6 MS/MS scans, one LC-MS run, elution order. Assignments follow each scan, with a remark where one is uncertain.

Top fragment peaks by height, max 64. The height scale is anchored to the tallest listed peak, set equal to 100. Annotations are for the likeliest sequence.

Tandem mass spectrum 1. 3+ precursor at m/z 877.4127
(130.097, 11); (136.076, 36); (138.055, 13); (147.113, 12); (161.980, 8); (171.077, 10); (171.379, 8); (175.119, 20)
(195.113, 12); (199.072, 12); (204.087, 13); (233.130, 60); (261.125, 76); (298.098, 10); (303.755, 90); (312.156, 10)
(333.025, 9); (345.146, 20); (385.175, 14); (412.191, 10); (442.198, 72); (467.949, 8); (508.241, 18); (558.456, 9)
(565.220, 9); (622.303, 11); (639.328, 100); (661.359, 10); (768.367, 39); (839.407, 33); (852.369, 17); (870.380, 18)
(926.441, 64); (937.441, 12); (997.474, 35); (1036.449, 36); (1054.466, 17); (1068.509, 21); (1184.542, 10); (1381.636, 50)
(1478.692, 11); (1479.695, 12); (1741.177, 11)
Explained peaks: y1 +R at 175.119, y5 at 639.328, y6 +E at 768.367, y7 +A at 839.407, y8 +S at 926.441, y9 +A at 997.474, y10 +A at 1068.509, y13 +PTD at 1381.636, y14 +P at 1478.692, b7^2+ at 385.175, b8 +T at 870.380, b10 +PS at 1054.466, y5-NH3 at 622.303, b2-H2O at 199.072, b3-H2O at 312.156, b8-H2O at 852.369, b10-H2O at 1036.449, internal PP at 195.113, internal PY-CO at 233.130, internal PY at 261.125, internal C(cam)H at 298.098, internal PPPTD at 508.241, imm. Y at 136.076, y14 isotope at 1479.695
ID: ESIAAC(cam)HTPSPPPTDAASAEPYGFR with an M+1 precursor - very high
Molecular formula: C114H169N31O39S; Calculated mass: 2628.1915 Da

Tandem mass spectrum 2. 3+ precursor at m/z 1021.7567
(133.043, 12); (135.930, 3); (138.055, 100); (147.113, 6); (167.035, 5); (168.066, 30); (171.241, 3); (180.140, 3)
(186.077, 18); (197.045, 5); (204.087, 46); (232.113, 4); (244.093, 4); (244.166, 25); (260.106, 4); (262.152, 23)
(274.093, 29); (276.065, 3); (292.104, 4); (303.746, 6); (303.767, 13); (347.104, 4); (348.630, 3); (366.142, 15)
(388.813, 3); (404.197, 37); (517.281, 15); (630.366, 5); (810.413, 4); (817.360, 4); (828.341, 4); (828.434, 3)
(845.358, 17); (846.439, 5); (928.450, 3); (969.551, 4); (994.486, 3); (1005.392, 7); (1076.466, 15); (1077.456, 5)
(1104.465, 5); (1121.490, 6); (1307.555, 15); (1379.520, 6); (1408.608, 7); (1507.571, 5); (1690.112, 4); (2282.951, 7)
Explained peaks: y1 +K at 147.113, y2 +P at 244.166, y3 +C(cam) at 404.197, y4 +I at 517.281, y5 +L at 630.366, y7 +SE at 846.439, y9 +DC(cam) at 1121.490, y11 +GE at 1307.555, y12 +T at 1408.608, b7 at 845.358, b8 +C(cam) at 1005.392, b9 +V at 1104.465, b11 +C(cam)D at 1379.520, b13 +AG at 1507.571, y7-H2O at 828.434, b7-NH3 at 828.341, a7 at 817.360, a9 at 1076.466, internal DAG at 244.093, internal C(cam)DA at 347.104, imm. C(cam) at 133.043
ID: GRC(cam)VENEC(cam)VC(cam)DAGFTGEDC(cam)SELIC(cam)PK with an M+1 precursor - very high
Molecular formula: C121H192N36O47S5; Calculated mass: 3061.2344 Da

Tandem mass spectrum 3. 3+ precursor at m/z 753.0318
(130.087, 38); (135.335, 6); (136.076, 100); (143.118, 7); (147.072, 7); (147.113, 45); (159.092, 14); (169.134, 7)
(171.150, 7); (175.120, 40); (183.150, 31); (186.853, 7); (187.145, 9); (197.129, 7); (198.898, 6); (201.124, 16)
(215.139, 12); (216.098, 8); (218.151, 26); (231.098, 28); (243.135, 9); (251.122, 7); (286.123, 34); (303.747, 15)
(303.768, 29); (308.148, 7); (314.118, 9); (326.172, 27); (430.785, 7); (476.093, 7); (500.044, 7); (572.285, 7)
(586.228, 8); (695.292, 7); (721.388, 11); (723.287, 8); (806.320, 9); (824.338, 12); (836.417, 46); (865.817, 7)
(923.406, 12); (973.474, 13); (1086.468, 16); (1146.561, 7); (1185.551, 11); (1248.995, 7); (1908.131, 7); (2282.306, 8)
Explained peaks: y1 +K at 147.113, y2 +A at 218.151, y7 at 721.388, y8 +D at 836.417, y9 +H at 973.474, b3 +C(pyrocam)GI at 314.118, b6 +SQG at 586.228, b7 +H at 723.287, b8 +T at 824.338, b9 +V at 923.406, b10 +Y at 1086.468, y1-NH3 at 130.087, y2-NH3 at 201.124, b8-H2O at 806.320, a3 at 286.123, a7 at 695.292, internal SQ at 216.098, imm. Y at 136.076
ID: C(pyrocam)GISQGHTVYVVHDGFEGLAK - moderate

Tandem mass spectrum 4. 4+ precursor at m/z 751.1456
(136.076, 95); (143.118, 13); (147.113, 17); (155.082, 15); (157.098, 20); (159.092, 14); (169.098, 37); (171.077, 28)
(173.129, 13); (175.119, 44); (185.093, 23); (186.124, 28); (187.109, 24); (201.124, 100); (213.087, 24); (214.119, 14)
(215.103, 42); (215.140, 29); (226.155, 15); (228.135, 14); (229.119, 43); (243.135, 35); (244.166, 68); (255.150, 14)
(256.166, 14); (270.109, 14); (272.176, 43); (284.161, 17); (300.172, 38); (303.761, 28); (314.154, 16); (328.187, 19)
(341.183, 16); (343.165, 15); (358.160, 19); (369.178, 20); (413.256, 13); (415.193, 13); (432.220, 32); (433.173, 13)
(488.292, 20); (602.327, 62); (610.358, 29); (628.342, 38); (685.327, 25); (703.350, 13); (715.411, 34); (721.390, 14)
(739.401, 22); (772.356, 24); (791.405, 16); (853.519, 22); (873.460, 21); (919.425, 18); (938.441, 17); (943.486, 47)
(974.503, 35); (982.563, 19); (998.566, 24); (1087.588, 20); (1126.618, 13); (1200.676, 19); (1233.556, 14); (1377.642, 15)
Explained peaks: y1 +K at 147.113, y2 +P at 244.166, y8 at 853.519, y9 +E at 982.563, b2 +VD at 215.103, b3 +L at 328.187, y2-H2O at 226.155, a2 at 187.109
ID: VDLEAPSLGVHMESPDLNIEGPDVKIPK with an M+2 precursor - low

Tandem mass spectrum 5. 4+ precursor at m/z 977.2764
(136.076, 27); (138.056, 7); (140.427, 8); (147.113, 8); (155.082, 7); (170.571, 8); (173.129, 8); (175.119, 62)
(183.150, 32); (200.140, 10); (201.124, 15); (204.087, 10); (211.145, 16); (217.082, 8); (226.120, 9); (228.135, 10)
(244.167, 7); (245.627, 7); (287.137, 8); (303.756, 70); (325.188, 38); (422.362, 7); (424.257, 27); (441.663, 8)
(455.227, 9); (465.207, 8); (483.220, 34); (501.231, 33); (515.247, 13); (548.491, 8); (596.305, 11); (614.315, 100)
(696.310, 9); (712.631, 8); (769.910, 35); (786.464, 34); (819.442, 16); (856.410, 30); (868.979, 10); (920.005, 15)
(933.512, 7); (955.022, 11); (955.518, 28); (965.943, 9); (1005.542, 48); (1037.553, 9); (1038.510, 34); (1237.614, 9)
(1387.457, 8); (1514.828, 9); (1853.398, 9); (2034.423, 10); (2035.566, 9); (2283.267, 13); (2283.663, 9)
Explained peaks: y1 +R at 175.119, y6 at 786.464, y13^2+ at 769.910, y14^2+ +V at 819.442, y15^2+ +V at 868.979, y17^2+ +AT at 955.022, y18^2+ +T at 1005.542, b6 at 501.231, b7 +I at 614.315, b11 at 1037.553, y3-NH3^2+ at 200.140, b3-H2O at 226.120, b6-H2O at 483.220, b7-H2O at 596.305, internal LS-CO at 173.129, internal IP-CO at 183.150, internal LS at 201.124, internal IP at 211.145, internal SE at 217.082, internal IN at 228.135, internal GSAA at 287.137, internal PIN at 325.188, internal PINV at 424.257, y17^2+ isotope at 955.518
ID: VGSAADIPINVSETDLSLLTATVVPPSGREEPC(cam)LLKR with an M+1 precursor - high
Molecular formula: C169H286N46O57S; Calculated mass: 3904.0616 Da

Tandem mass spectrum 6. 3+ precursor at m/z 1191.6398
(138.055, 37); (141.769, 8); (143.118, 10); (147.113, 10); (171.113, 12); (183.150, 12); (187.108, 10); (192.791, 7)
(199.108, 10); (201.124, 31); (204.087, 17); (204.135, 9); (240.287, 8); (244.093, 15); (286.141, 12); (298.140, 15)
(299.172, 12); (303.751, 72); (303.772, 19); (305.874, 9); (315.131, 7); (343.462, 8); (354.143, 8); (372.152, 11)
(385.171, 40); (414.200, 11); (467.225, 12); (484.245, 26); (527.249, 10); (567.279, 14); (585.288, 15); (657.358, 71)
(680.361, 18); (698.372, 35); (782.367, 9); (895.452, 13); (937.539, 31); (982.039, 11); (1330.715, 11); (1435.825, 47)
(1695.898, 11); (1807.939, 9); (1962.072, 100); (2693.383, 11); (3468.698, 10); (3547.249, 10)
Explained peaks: y1 +K at 147.113, y2 +G at 204.135, y7 at 657.358, y14 at 1435.825, y20 at 1962.072, b3 +GEG at 244.093, b4 +A at 315.131, b5 +G at 372.152, y2-NH3 at 187.108, b5-H2O at 354.143, b6-H2O at 467.225, b9-H2O at 782.367, b10-H2O at 895.452, internal GID at 286.141, internal GAGI at 299.172, internal PTGE at 385.171, internal PTGEV at 484.245, internal PGISGD at 527.249, internal PTGEVT at 585.288
ID: GEGAGIDVTLPTGEVTLPGISGDIRLPEVAPGGLEGK with an M+1 precursor - low

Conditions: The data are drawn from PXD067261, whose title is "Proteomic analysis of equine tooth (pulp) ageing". The analysed material came from Equus caballus. Conditions of this sample: material: dental pulp of cheek tooth; extract: guanidine hydrochloride extract. Protease: trypsin. Acquisition was done on Q Exactive HF.